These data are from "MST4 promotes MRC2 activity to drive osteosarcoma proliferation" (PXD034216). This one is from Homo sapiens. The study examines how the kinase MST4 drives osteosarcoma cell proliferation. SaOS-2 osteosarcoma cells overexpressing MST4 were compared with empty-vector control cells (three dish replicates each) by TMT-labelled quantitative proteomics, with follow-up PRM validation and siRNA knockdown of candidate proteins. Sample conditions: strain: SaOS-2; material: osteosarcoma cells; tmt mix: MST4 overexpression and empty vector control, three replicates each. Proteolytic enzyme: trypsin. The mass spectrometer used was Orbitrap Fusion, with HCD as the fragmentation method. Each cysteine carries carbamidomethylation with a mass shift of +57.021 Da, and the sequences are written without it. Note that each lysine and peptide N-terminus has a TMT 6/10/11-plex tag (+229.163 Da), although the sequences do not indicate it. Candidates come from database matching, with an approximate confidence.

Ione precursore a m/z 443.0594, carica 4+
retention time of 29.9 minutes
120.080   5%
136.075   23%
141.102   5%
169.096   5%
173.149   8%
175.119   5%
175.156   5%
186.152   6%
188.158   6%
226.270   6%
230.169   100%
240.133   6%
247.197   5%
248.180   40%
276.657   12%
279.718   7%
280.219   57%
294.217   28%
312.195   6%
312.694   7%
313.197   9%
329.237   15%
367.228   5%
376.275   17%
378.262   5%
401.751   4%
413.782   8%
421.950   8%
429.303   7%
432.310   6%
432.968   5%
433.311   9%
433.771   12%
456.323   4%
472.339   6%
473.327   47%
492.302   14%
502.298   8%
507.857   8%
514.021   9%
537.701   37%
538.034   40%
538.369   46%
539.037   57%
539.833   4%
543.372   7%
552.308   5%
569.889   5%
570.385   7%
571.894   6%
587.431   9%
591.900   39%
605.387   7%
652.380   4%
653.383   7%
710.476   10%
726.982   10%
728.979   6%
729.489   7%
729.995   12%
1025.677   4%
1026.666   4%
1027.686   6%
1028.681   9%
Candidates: {"KPAALKPK": "high"}
Modifications: only the fixed ones
Mass error: -1.4 ppm
Protein's organism: Homo sapiens
Order not fixed by the main ion series: L5-K6
Peaks accounted for: {"tag ion": 230.169, "int(PAA)": 240.133, "b1²⁺": 294.217, "y1": 376.275, "b3²⁺": 378.262, "b4²⁺": 413.782, "b6³⁺": 432.968, "y4²⁺": 472.339, "y2": 473.327, "y5²⁺": 507.857, "y6²⁺": 543.372, "b1": 587.431, "y7²⁺": 591.900, "int(PAALK)": 710.476}